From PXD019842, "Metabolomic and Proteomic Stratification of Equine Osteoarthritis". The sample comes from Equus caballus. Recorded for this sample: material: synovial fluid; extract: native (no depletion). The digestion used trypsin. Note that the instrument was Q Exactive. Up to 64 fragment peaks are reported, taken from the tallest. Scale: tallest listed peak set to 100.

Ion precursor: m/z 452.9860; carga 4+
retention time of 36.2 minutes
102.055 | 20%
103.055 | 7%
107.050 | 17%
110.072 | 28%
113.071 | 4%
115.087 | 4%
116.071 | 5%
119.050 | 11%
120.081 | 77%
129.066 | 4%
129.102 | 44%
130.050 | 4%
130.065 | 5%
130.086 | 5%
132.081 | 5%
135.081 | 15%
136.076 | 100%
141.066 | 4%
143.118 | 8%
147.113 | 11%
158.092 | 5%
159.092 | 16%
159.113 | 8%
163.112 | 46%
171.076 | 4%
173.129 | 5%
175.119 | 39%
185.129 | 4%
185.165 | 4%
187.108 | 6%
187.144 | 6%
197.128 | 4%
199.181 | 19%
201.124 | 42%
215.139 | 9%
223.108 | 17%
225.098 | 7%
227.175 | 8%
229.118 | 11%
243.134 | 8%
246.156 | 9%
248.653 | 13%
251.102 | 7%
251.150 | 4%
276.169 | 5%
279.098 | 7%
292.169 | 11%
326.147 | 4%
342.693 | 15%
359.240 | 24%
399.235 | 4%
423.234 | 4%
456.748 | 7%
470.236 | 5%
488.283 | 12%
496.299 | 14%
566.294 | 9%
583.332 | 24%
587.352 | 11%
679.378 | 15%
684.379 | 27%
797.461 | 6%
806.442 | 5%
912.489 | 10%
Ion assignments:
| m/z | ion |
|---|---|
| 175.119 | y1 |
| 246.156 | y2 |
| 359.240 | y3 |
| 496.299 | y4 |
| 248.653 | y4++ |
| 583.332 | y5 |
| 292.169 | y5++ |
| 684.379 | y6 |
| 342.693 | y6++ |
| 797.461 | y7 |
| 399.235 | y7++ |
| 912.489 | y8 |
| 456.748 | y8++ |
| 276.169 | b2 |
| 158.092 | y1-NH3 |
| 185.129 | int. LA |
| 187.144 | int. LT-CO |
| 197.128 | int. LT-H2O |
| 201.124 | int. DL-CO |
| 215.139 | int. LT |
| 223.108 | int. SY-CO |
| 225.098 | int. SH |
| 229.118 | int. DL |
| 243.134 | int. LE |
| 251.102 | int. SY |
| 251.150 | int. HL |
| 279.098 | int. YD |
| 326.147 | int. TSH |
| 102.055 | Imm-E |
| 110.072 | Imm-H |
| 120.081 | Imm-F |
| 136.076 | Imm-Y |
Assignment: FKLEESYDLTSHLAR, probability 99%
Bond coverage: 9 of 14; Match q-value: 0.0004